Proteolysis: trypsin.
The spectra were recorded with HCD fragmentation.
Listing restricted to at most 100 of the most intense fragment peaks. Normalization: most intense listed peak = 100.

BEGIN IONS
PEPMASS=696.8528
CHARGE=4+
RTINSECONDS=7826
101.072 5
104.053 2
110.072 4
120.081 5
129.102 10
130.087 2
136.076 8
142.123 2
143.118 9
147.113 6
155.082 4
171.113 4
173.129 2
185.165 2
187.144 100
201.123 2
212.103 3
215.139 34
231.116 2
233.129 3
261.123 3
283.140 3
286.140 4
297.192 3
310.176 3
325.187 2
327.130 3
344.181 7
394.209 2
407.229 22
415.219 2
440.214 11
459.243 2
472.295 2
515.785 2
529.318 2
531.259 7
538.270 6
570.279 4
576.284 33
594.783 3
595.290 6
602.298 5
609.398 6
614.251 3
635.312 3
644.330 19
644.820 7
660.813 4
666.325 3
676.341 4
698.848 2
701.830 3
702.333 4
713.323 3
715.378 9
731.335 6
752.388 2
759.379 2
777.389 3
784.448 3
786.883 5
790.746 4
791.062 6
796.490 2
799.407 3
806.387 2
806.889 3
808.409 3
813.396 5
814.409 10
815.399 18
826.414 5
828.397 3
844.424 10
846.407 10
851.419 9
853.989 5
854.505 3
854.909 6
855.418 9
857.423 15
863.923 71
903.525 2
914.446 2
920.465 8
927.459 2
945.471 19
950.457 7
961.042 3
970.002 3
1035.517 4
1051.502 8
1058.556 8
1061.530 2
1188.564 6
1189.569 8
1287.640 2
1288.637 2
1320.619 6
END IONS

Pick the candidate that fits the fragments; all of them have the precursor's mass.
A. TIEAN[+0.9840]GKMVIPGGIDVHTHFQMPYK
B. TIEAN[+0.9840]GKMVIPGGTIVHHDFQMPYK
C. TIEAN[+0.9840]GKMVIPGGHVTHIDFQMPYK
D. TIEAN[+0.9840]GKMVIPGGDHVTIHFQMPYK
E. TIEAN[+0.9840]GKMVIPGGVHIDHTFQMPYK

A
Tally of matched b and y ions: 28 for A, 23 for B, 23 for C, 24 for D and 25 for E.

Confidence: very high
Annotation:
Imm-Q	101.072
Imm-M	104.053
Imm-H	110.072
Imm-F	120.081
y1-H2O	129.102
y1-NH3	130.087
Imm-Y	136.076
GI-CO internal	143.118
y1	147.113
PG internal	155.082
GI internal	171.113
a2	187.144
PGG internal	212.103
b2	215.139
MV internal	231.116
y4-NH3^2	261.123
GID internal	286.140
y2	310.176
IPGG internal	325.187
b3	344.181
y3	407.229
b4	415.219
PGGID internal	440.214
KMVI internal	472.295
y4	538.270
y15^3	576.284
y9^2	594.783
y10-H2O^2	635.312
y5	666.325
y11^2	701.830
y11^2 isotope	702.333
y20^3	752.388
y13^2	786.883
y14-H2O^2	806.387
y14-NH3^2	806.889
y6	813.396
y22^3	814.409
y14^2	815.399
b8-H2O	828.397
b8	846.407
y15-H2O^2	854.909
y15-H2O^2 isotope	855.418
y23^3	857.423
y15^2	863.923
y16^2	920.465
b9-H2O	927.459
b9	945.471
y7	950.457
y17^2	970.002
y18^2	1035.517
y8	1051.502
b10	1058.556
y9	1188.564
y9 isotope	1189.569
y10	1287.640
y10 isotope	1288.637